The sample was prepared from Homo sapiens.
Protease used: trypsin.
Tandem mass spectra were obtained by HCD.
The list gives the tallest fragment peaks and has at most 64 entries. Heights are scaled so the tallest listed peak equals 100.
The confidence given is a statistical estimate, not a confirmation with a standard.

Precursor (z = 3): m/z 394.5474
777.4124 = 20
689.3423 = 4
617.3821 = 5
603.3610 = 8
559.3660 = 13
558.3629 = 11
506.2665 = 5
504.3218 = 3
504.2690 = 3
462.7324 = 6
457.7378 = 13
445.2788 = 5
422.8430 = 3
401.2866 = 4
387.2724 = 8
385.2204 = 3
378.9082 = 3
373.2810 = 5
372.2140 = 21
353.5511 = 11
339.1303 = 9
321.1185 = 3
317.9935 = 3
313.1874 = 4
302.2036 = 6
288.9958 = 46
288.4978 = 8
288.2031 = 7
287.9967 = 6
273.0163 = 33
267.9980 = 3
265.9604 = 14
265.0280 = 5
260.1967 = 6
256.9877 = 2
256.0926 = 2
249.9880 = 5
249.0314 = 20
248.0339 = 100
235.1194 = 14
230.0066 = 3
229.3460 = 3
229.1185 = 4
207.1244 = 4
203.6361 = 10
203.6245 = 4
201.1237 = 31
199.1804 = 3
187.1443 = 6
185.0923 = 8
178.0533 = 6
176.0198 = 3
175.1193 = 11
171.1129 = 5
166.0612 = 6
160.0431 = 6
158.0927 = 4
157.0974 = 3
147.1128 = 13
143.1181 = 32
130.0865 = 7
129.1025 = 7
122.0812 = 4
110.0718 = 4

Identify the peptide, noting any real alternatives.
GLPHC(cam)MVIVR
Posterior probability: 99%

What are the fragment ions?
143.1181 = a2+, 777.4124 = y6+, 457.7378 = y7++, 175.1193 = y1+, 387.2724 = y3+, 617.3821 = y5+, 171.1129 = b2+, 506.2665 = y8++, 110.0718 = immonium H, 158.0927 = y1-NH3+

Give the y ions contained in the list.
y1, y3, y5, y6, y7 and y8.

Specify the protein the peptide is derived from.
F-box/LRR-repeat protein 12 (FBXL12, Q9NXK8), residues 306 to 315.

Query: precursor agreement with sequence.
Theoretical m/z = 394.5476, thus error = -0.5 ppm.